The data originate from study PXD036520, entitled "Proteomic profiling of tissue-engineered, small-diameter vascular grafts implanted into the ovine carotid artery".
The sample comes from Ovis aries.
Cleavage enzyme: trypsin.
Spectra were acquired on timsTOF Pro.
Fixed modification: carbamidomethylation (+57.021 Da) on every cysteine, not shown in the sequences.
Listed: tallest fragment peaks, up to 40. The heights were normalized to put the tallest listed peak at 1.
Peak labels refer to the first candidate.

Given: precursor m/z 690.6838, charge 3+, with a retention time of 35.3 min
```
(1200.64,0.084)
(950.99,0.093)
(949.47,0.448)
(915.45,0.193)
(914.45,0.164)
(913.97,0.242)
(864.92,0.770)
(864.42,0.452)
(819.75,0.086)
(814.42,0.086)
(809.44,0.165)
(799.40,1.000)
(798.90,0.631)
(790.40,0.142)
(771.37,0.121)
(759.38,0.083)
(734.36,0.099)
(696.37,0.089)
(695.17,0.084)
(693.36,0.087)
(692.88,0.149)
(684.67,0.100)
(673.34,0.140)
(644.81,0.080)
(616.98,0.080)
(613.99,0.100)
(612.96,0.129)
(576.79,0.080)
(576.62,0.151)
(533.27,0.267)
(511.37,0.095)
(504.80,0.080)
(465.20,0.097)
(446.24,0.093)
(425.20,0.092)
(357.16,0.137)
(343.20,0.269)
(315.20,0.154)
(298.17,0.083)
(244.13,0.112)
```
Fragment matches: 425.20 -> y3 | 696.37 -> y6 | 809.44 -> y7 | 798.90 -> y14^2 | 864.42 -> y15^2 | 913.97 -> y16^2 | 949.47 -> y17^2 | 244.13 -> b3 | 343.20 -> b4 | 790.40 -> y14-NH3^2 | 814.42 -> b16-H2O^2 | 315.20 -> a4 | 684.67 -> parent-H2O^3 | 799.40 -> y14^2 isotope | 864.92 -> y15^2 isotope
What it could be: {"ATAVMPDGQFKDISLADYK": "90%"}
PTMs: none; Elemental formula: C92H144N22O30S; Intensity explained: 62%; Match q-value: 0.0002